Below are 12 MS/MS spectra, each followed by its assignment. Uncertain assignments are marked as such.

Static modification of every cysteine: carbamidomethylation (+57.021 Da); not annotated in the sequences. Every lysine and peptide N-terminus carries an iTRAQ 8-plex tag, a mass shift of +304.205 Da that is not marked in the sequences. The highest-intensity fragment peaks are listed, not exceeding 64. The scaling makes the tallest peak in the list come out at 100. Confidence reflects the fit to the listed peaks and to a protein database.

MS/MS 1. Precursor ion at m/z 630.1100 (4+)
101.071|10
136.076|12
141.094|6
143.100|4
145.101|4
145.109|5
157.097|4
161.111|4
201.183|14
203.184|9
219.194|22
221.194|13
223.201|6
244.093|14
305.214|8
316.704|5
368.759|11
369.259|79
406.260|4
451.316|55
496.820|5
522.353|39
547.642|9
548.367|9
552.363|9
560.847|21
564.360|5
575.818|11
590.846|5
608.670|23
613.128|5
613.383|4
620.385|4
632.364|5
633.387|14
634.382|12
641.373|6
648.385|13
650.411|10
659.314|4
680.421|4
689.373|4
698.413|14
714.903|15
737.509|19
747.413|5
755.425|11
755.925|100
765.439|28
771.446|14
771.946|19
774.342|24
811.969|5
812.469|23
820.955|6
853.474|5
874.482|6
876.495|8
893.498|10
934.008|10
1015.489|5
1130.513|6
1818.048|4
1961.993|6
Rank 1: KPGTQFQDLQDQAK selected as M+1
Match confidence: near certain, 99%
Also possible: none
Modifications: only the fixed ones
Molecular formula: C90[13C]21H182N29[15N]3O33
Matched intensity: 57%
Bonds covered: 11 of 13
Peak annotations:
755.925	b8++
369.259	b1++
451.316	y1
522.353	y2
765.439	y4
812.469	b9++
560.847	b5++
737.509	b1
633.387	y3-NH3
698.413	b7++
244.093	internal QD
634.382	b6++
934.008	b11++
893.498	y5
101.071	Q immonium
650.411	y3
305.214	cleaved tag
876.495	b10++
496.820	b4++
659.314	internal PGTQFQ

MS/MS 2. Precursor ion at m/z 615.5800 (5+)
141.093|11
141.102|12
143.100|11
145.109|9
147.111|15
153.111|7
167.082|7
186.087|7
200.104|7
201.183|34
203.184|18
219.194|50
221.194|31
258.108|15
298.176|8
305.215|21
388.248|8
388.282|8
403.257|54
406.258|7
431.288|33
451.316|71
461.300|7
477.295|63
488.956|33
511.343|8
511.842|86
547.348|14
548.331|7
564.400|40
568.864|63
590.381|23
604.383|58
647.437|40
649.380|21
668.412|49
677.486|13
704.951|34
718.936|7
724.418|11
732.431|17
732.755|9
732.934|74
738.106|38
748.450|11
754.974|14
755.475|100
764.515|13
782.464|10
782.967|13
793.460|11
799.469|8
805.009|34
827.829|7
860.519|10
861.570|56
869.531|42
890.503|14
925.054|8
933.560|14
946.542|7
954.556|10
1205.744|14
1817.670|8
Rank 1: TAIKNAQEVTDKPSLIK selected as M+1
Match confidence: near certain, 99%
Also possible: none
Modifications: only the fixed ones
Molecular formula: C109[13C]28H238N34[15N]4O39
Matched intensity: 72%
Bonds covered: 16 of 16
Peak annotations:
755.475	y8++
511.842	b4++
732.934	b8++
451.316	y1
477.295	b2
568.864	b5++
604.383	b6++
861.570	y5
668.412	b7++
869.531	y10++
647.437	y6++
564.400	y2
738.106	b12+++
704.951	y7++
805.009	y9++
431.288	y5++
590.381	b3
649.380	internal TDK
305.215	cleaved tag
258.108	internal QE
890.503	b11++
547.348	internal KN
933.560	y11++
764.515	y4
677.486	y3
782.967	b9++ isotope
724.418	b8-NH3++
748.450	internal VTDK
782.464	b9++
860.519	y10-H2O++
298.176	internal PSL
799.469	b14+++
406.258	b1
186.087	internal NA
200.104	internal AQ
548.331	internal DK

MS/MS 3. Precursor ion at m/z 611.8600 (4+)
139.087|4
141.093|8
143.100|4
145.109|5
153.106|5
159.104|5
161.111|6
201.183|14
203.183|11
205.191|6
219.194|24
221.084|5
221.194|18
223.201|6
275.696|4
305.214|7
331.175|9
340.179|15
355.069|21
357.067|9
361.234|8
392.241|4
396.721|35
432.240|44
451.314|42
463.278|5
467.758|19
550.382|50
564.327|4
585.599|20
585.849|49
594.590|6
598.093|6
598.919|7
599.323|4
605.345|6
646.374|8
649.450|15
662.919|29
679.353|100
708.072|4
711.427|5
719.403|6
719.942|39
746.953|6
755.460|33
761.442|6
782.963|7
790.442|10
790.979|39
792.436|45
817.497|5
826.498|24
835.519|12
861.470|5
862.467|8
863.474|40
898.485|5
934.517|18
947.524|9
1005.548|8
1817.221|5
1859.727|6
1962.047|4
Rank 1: SATDLAAANGKDAVVK selected as M+1
Match confidence: near certain, 99%
Also possible: none
Modifications: only the fixed ones
Molecular formula: C85[13C]21H183N28[15N]3O33
Matched intensity: 57%
Bonds covered: 14 of 15
Peak annotations:
679.353	b4
550.382	y2
792.436	b5
451.314	y1
863.474	b6
719.942	y8++
790.979	y10++
755.460	y9++
662.919	y7++
826.498	y11++
934.517	b7
649.450	y3
835.519	y5
947.524	b14++
862.467	b12++
1005.548	b8
305.214	cleaved tag
746.953	y9-NH3++
719.403	internal NGKD
605.345	internal GKD
711.427	y8-NH3++
463.278	b2
817.497	y5-H2O
392.241	b1
564.327	b3
275.696	y2++

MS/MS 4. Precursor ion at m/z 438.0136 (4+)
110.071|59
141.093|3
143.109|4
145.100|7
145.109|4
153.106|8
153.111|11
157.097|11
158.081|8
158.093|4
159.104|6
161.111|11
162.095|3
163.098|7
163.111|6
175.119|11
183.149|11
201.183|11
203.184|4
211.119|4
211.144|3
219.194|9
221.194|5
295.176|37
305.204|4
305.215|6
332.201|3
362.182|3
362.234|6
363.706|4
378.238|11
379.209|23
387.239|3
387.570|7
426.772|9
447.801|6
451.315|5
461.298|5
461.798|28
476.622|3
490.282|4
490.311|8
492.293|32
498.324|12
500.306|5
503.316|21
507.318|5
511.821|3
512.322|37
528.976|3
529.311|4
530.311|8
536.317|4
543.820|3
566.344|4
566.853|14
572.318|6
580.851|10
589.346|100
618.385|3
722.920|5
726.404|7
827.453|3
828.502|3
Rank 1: GQKTHPLGFR
Match confidence: near certain, 99%
Also possible: none
Modifications: only the fixed ones
Molecular formula: C65[13C]14H129N23[15N]2O19
Matched intensity: 62%
Bonds covered: 8 of 9
Peak annotations:
589.346	y5
110.071	H immonium
512.322	b4++
295.176	y5++
492.293	y4
461.798	b3++
379.209	y3
503.316	b4-H2O++
183.149	internal PL-CO
175.119	y1
580.851	b5++
726.404	y6
387.570	b5+++
362.234	b1
572.318	y5-NH3
305.215	cleaved tag
363.706	y6++
158.093	y1-NH3
211.144	internal PL
827.453	y7
362.182	y3-NH3
476.622	b8+++

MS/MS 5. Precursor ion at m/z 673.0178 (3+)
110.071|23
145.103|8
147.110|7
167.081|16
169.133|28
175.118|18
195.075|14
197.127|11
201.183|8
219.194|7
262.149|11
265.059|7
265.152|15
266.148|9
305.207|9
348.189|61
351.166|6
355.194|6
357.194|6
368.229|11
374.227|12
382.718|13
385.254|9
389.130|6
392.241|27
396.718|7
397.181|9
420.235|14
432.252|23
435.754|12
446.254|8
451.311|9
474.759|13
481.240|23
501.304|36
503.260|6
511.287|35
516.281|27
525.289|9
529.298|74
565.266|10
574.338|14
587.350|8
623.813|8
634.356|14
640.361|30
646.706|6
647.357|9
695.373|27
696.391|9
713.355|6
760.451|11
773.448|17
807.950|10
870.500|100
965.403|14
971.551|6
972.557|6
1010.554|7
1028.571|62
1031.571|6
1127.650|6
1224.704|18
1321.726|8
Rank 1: SHPS[Phospho]PVGTPVSTTPLR
Match confidence: near certain, 99%
Also possible: none
Modifications: phosphorylation on S4
Molecular formula: C78[13C]7H142N24[15N]O29P
Matched intensity: 69%
Bonds covered: 11 of 15
Peak annotations:
870.500	y8
529.298	b2
1028.571	y10
348.189	b4-H3PO4++
501.304	a2
511.287	b2-H2O
640.361	parent-H3PO4+++
169.133	internal PV-CO
695.373	b4-H3PO4
392.241	b1
110.071	H immonium
175.118	y1
1224.704	y12
773.448	y7
265.152	b2++
474.759	b7-H3PO4++
435.754	y8++
197.127	internal PV
368.229	y3-NH3
565.266	b8-H2O++
647.357	y13-H3PO4++
385.254	y3
305.207	cleaved tag
525.289	b8-H3PO4++
397.181	b4++
587.350	y5
446.254	b6-H3PO4++
1010.554	y10-H2O
265.059	internal PS[Phospho]
396.718	b5-H3PO4++
972.557	y9 isotope
355.194	internal PVGT
1127.650	y11
971.551	y9

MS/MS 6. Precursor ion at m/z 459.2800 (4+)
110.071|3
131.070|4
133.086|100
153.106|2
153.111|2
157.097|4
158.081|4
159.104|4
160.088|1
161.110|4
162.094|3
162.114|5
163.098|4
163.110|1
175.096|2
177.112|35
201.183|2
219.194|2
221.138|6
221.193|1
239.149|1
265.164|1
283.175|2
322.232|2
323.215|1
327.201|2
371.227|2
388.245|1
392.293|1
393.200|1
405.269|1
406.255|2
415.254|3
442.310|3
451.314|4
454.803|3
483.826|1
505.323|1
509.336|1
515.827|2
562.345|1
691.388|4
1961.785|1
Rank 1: unknown

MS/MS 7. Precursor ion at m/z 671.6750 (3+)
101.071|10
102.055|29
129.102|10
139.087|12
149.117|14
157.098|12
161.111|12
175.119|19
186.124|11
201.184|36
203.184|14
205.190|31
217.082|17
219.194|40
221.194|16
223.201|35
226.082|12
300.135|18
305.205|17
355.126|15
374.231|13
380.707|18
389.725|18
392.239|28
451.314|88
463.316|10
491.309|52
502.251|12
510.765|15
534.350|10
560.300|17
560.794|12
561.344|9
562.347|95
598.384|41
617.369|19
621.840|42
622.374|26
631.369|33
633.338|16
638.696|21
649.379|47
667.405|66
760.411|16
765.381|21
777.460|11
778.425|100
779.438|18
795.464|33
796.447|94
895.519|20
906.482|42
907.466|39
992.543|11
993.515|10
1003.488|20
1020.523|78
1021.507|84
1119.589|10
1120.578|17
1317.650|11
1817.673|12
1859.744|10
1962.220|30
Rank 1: SVASEQNVQ[Deamidated]S[Phospho]FK
Match confidence: very likely, 85%
Also possible: none of these, long shot, 15%
Modifications: deamidation on Q9 and phosphorylation on S10
Molecular formula: C70[13C]14H138N21[15N]2O31P
Matched intensity: 54%
Bonds covered: 11 of 11
Peak annotations:
778.425	b5
562.347	b3
796.447	y4-H3PO4
451.314	y1
1020.523	b7
667.405	y3-H3PO4
491.309	b2
649.379	b4
906.482	b6
598.384	y2
631.369	b4-H2O
102.055	E immonium
392.239	b1
765.381	y3
1003.488	b7-NH3
895.519	y5-H3PO4
779.438	b5 isotope
217.082	internal SE
760.411	b5-H2O
1317.650	b10-H3PO4
534.350	a3
1119.589	b8
101.071	Q immonium
463.316	a2

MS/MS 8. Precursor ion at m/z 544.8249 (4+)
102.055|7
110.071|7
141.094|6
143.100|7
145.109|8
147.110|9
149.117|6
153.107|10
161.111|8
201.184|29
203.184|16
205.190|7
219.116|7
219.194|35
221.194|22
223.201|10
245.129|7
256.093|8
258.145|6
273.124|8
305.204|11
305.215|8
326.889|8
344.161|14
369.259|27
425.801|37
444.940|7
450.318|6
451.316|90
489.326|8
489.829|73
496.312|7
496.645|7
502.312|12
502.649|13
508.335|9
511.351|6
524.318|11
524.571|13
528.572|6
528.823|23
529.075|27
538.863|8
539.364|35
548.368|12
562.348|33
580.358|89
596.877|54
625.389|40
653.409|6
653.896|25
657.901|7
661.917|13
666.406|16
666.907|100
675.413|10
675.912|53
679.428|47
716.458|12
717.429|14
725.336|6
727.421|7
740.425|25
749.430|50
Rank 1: KLQVDGTM[Oxidation]VEK
Match confidence: near certain, 99%
Also possible: none
Modifications: oxidation on M8
Molecular formula: C74[13C]21H166N23[15N]3O28S
Matched intensity: 63%
Bonds covered: 10 of 10
Peak annotations:
666.907	b7-H2O++
451.316	y1
580.358	y2
489.829	b3++
596.877	b5++
675.912	b7++
749.430	b8++
679.428	y3
625.389	b6++
425.801	b2++
539.364	b4++
562.348	y2-H2O
529.075	parent-CH4SO++++ isotope
369.259	b1++
740.425	b8-H2O++
528.823	parent-CH4SO++++
305.215	cleaved tag
102.055	E immonium

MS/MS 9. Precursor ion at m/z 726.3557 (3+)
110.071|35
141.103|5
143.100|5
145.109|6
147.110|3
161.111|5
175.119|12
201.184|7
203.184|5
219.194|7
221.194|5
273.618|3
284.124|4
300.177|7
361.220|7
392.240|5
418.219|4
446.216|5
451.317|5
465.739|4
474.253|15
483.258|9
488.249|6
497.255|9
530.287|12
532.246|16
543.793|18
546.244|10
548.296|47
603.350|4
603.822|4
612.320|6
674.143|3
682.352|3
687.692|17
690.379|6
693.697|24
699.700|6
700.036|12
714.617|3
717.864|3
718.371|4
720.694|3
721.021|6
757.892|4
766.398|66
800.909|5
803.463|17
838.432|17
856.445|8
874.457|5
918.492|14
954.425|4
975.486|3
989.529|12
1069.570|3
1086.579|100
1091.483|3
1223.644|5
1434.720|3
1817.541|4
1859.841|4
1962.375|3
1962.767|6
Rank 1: SSS[Phospho]PPNHPADLSLESVR
Match confidence: very likely, 90%
Also possible: SS[Phospho]SPPNHPADLSLESVR, long shot, 5%
Modifications: phosphorylation on S3
Molecular formula: C82[13C]7H146N26[15N]O34P
Matched intensity: 64%
Bonds covered: 11 of 16
Peak annotations for the leading candidate:
1086.579	y10
766.398	y14++
548.296	b3-H3PO4
110.071	H immonium
693.697	parent-H3PO4+++
543.793	y10++
803.463	y7
918.492	y8
989.529	y9
175.119	y1
546.244	b7++
497.255	b7-H3PO4++
856.445	b6-H3PO4
361.220	y3
690.379	y6
612.320	y11++
800.909	y15-H3PO4++
1223.644	y11
446.216	internal PPNH
718.371	y13++ isotope
284.124	internal PAD
954.425	b6
603.350	y5
717.864	y13++
1091.483	b7

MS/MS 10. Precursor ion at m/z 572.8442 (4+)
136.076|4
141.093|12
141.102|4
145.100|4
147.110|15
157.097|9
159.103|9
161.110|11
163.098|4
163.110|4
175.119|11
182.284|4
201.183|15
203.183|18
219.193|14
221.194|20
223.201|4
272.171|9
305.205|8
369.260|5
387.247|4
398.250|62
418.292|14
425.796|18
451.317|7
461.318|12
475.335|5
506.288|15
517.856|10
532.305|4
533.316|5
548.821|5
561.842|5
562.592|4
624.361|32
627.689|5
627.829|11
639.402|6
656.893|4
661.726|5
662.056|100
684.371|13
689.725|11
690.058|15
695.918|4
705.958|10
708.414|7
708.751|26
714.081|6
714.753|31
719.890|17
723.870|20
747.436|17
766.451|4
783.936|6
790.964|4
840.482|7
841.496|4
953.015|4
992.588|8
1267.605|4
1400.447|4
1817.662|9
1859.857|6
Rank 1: IKALNETDSTKR
Match confidence: near certain, 99%
Also possible: none
Modifications: only the fixed ones
Molecular formula: C78[13C]21H174N27[15N]3O30
Matched intensity: 31%
Bonds covered: 7 of 11
Peak annotations:
398.250	y4++
624.361	y11+++
425.796	b2++
719.890	y10++
747.436	b8++
506.288	y6++
418.292	b1
684.371	y9++
461.318	b3++
175.119	y1
627.829	y8++
517.856	b4++
639.402	b6++

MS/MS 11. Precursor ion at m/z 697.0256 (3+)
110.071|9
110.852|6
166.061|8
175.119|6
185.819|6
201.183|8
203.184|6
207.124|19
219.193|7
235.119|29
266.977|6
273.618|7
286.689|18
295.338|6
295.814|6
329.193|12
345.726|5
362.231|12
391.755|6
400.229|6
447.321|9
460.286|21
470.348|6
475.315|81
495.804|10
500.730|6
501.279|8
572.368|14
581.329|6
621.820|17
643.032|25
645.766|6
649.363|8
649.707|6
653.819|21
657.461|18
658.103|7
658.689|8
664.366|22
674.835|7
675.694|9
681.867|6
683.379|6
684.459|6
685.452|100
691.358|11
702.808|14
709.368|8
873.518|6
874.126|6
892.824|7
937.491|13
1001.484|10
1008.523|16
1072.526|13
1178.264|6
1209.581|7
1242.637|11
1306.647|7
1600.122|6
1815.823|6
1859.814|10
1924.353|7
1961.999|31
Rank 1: GIPIPHANGM[Oxidation]S[Phospho]LTAGPR
Match confidence: very likely, 95%
Also possible: GIPIPHANGM[Oxidation]SLT[Phospho]AGPR, long shot, 5%
Modifications: oxidation on M10 and phosphorylation on S11
Molecular formula: C80[13C]7H146N26[15N]O28PS
Matched intensity: 58%
Bonds covered: 11 of 16
Peak annotations for the leading candidate:
685.452	b4
475.315	b2
235.119	internal PH
664.366	parent-H3PO4+++
460.286	b6++
653.819	y13-H3PO4++
207.124	internal PH-CO
657.461	a4
572.368	b3
702.808	y13++
1072.526	y11-H3PO4
362.231	b1
329.193	y3
1001.484	y10-H3PO4
495.804	b7++
675.694	parent-CH4SO+++
447.321	a2
110.071	H immonium
501.279	y5
1209.581	y12-H3PO4
581.329	b9++
175.119	y1
645.766	y12-NH3++
400.229	y4
683.379	y7-H3PO4

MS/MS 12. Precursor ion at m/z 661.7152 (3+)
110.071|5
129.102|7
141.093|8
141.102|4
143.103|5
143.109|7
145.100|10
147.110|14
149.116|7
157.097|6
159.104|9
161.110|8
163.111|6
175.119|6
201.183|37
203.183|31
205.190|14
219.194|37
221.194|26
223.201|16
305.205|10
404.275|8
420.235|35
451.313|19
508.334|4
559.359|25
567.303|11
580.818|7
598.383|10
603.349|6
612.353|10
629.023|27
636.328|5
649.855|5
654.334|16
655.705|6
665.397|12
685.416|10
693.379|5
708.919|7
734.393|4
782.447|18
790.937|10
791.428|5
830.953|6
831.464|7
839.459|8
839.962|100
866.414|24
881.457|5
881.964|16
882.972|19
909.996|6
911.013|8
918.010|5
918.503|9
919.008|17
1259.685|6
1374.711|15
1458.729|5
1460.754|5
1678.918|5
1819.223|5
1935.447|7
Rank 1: DFSPDKSFK
Match confidence: near certain, 99%
Also possible: none
Modifications: only the fixed ones
Molecular formula: C70[13C]21H143N20[15N]3O25
Matched intensity: 27%
Bonds covered: 7 of 8
Peak annotations:
420.235	b1
559.359	y4++
866.414	b5
451.313	y1
782.447	y8++
654.334	b3
665.397	y6++
567.303	b2
685.416	y3
598.383	y2
305.205	cleaved tag
708.919	y7++
655.705	parent-H2O+++
693.379	b7++
636.328	b3-H2O
649.855	b6++

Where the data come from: The biological source of the sample is Phaeodactylum tricornutum. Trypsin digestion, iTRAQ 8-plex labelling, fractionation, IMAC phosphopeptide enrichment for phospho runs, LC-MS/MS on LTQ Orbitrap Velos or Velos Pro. MS/MS acquired on LTQ Orbitrap Velos.